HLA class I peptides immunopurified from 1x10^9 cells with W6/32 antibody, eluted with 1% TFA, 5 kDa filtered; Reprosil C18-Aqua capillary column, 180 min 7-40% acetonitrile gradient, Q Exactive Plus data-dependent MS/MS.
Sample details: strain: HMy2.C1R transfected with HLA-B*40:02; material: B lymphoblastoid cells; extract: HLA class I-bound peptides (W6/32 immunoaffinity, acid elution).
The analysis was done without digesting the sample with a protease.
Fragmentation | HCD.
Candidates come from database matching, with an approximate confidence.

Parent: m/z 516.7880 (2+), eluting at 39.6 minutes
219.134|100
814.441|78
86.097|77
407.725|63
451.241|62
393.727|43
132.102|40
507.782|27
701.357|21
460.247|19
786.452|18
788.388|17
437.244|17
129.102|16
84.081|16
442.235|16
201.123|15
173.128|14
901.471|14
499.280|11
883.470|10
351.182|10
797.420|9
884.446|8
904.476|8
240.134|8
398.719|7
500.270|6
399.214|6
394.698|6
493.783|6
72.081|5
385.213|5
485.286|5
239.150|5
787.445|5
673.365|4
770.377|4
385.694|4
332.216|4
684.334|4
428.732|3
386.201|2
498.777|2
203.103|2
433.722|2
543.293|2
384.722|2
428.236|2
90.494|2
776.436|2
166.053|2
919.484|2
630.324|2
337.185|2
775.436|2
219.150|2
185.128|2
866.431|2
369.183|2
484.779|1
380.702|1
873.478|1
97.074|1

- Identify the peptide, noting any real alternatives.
  KERESALSL
Match probability: 99%
Other candidates: none

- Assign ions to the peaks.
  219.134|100 y2
814.441|78 b7
86.097|77 immonium L/I
407.725|63 b7++
451.241|62 b8++
393.727|43 ?
132.102|40 y1
507.782|27 precursor-H2O++
701.357|21 b6
460.247|19 ?
786.452|18 a7
788.388|17 ?
437.244|17 ?
129.102|16 ?
84.081|16 immonium K-NH3
442.235|16 b8-H2O++
201.123|15 y2-H2O
173.128|14 ?
901.471|14 b8
499.280|11 ?
883.470|10 b8-H2O
351.182|10 b6++
797.420|9 b7-NH3
884.446|8 b8-NH3
904.476|8 y8
240.134|8 b2-H2O
398.719|7 b7-H2O++
500.270|6 ?
399.214|6 b7-NH3++
394.698|6 ?
493.783|6 ?
72.081|5 ?
385.213|5 ?
485.286|5 ?
239.150|5 ?
787.445|5 ?
673.365|4 a6
770.377|4 ?
385.694|4 ?
332.216|4 y3
684.334|4 b6-NH3
428.732|3 ?
386.201|2 ?
498.777|2 ?
203.103|2 ?
433.722|2 ?
543.293|2 b4
384.722|2 ?
428.236|2 ?
90.494|2 ?
776.436|2 ?
166.053|2 ?
919.484|2 ?
630.324|2 b5
337.185|2 ?
775.436|2 y7
219.150|2 ?
185.128|2 AL internal
866.431|2 ?
369.183|2 ?
484.779|1 ?
380.702|1 ?
873.478|1 a8
97.074|1 ?

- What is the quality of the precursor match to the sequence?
  The calculated m/z is 516.7878, so the error is +0.3 ppm.

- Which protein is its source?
  DNA-binding protein RFXANK (RFXANK, O14593), residues 155 to 163.